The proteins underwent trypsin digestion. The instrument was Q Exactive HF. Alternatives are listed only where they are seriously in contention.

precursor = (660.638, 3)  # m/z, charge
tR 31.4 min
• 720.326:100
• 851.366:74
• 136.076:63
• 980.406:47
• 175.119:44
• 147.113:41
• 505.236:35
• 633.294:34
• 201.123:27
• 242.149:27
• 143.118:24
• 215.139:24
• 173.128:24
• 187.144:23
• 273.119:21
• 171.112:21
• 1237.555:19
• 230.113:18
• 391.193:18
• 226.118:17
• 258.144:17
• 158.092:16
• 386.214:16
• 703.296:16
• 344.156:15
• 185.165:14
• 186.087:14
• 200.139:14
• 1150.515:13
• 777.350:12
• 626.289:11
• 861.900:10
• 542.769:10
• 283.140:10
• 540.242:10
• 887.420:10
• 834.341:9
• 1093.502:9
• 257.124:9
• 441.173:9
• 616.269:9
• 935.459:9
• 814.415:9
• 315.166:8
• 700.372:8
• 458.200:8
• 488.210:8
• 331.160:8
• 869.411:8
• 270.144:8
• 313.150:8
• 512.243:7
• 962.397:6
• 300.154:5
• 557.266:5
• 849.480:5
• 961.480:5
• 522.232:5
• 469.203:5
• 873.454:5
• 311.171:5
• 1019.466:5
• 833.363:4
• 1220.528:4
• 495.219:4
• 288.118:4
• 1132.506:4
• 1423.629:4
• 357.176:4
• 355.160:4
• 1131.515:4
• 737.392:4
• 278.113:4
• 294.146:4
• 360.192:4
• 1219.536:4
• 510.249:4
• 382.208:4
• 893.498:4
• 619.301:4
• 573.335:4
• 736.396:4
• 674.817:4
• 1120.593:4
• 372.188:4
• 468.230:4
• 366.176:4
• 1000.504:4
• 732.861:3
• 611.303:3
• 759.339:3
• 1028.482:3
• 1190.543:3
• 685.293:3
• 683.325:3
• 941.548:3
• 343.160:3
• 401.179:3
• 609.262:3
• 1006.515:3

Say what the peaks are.
175.119,y1+
391.193,y3+
505.236,y4+
633.294,y5+
720.326,y6+
851.366,y7+
980.406,y8+
1093.502,y9+
1150.515,y10+
1237.555,y11+
273.119,b3+
344.156,b4+
401.179,b5+
458.200,b6+
557.266,b7+
887.420,b11+
1000.504,b12+
158.092,y1-NH3+
488.210,y4-NH3+
616.269,y5-NH3+
703.296,y6-NH3+
833.363,y7-H2O+
834.341,y7-NH3+
962.397,y8-H2O+
1132.506,y10-H2O+
1219.536,y11-H2O+
1220.528,y11-NH3+
441.173,b6-NH3+
540.242,b7-NH3+
626.289,b8-H2O+
869.411,b11-H2O+
143.118,internal-GL-CO
171.112,internal-GL
186.087,internal-NA
258.144,internal-SGL
300.154,internal-GLE
331.160,internal-SVSG

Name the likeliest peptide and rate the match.
1. ASNAGGVSVSGLEMSQNSER [highly likely]

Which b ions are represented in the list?
b3, b4, b5, b6, b7, b11 and b12.